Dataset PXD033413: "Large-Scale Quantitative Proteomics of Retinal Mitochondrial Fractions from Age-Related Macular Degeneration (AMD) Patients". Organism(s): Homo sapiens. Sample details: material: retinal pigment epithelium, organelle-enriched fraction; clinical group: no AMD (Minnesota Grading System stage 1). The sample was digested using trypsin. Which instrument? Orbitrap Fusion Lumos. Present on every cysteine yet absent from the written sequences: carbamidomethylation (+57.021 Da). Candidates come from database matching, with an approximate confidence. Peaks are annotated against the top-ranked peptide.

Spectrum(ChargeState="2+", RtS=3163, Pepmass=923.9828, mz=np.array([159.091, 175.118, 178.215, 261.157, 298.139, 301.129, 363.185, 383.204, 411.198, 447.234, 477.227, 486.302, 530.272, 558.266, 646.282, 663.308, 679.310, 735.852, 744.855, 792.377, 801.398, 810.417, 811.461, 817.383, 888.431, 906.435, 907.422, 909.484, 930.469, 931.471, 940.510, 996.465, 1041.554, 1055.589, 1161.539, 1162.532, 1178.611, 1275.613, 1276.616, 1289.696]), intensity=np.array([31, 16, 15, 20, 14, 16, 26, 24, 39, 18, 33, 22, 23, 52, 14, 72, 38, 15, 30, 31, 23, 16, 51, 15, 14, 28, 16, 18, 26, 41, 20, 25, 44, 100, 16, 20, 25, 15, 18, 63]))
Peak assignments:
ion	m/z
y9	1055.589
y11	1289.696
b4	411.198
b5	558.266
b7	792.377
b13++	744.855
b14++	801.398
b12-H2O++	679.310
b13-H2O++	735.852
a4	383.204
a5	530.272
Putative IDs:
  TTAHFPHPPQCTLLVK - good
Theoretical neutral mass: 1845.9560 Da; Precursor error: -2.7 ppm; Intensity explained: 38%; Cleavages seen: 5 of 15; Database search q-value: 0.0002; Observed mass: 1845.951 Da
Looks chimeric with: KPEASGPEAEPCPELHTEPVEPLTR (3+, m/z 924.11): y1 175.118, y4 486.302, y7 811.461, y8 940.510, b10 996.465, y9 1041.554, y10 1178.611